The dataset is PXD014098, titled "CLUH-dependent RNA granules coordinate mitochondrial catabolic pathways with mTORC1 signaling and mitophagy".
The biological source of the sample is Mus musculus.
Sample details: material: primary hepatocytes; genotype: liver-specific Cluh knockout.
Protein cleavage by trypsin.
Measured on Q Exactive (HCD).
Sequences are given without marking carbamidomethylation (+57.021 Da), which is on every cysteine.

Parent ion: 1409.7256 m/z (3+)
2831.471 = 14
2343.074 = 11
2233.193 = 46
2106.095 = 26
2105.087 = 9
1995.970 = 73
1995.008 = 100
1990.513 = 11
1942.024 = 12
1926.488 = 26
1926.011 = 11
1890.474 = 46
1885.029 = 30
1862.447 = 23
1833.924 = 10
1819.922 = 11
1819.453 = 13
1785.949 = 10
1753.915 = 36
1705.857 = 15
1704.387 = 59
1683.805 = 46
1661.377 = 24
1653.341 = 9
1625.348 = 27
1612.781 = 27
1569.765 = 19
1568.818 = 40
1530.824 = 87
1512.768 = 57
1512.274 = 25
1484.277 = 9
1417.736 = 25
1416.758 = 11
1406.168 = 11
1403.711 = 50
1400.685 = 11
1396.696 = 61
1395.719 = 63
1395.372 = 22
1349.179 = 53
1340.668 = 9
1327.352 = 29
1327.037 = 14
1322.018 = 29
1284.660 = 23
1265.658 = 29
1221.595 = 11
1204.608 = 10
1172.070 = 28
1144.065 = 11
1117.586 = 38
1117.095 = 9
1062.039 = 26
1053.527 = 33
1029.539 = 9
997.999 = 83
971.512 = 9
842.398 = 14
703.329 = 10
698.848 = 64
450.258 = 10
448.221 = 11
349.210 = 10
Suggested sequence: FTQAGSEVSALLGRIPSAVGYQPTLATDMGTMQERITTTK (confidence 99%)
Modified residues: none; Calculated monoisotopic mass: 4226.1351 Da; Precursor mass error: +4.7 ppm; Intensity explained: 69%; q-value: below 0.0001; Protein: ATP synthase F(1) complex catalytic subunit beta, mitochondrial (Atp5f1b, P56480); Protein positions: 311-350; Taxon: Mus musculus; Order not shown by the fragments: F1-Q3, G5-E7, S9-A10, G13-R14, P16-A18, P23-L25, T27-D28, G30-I36, T39-K40
Peaks accounted for:
349.21 → y3
450.26 → y4
1265.66 → y11
1396.70 → y12
698.85 → y12++
1612.78 → y14
1683.81 → y15
842.40 → y15++
1995.01 → y18
998.00 → y18++
1062.04 → y19++
1172.07 → y21++
1221.60 → y22++
1349.18 → y25++
1512.27 → y28++
1568.82 → y29++
1625.35 → y30++
1704.39 → y32++
1753.92 → y33++
1890.47 → y36++
1926.01 → y37++
448.22 → b4
1204.61 → b12
1417.74 → b14
1530.82 → b15
1785.95 → b18
1885.03 → b19
1942.02 → b20
971.51 → b20++
2105.09 → b21
2233.19 → b22
1117.10 → b22++
2831.47 → b28
1990.51 → b38++
1053.53 → y19-NH3++
1340.67 → y25-NH3++
1403.71 → p-H2O+++
1512.77 → y28++ M+1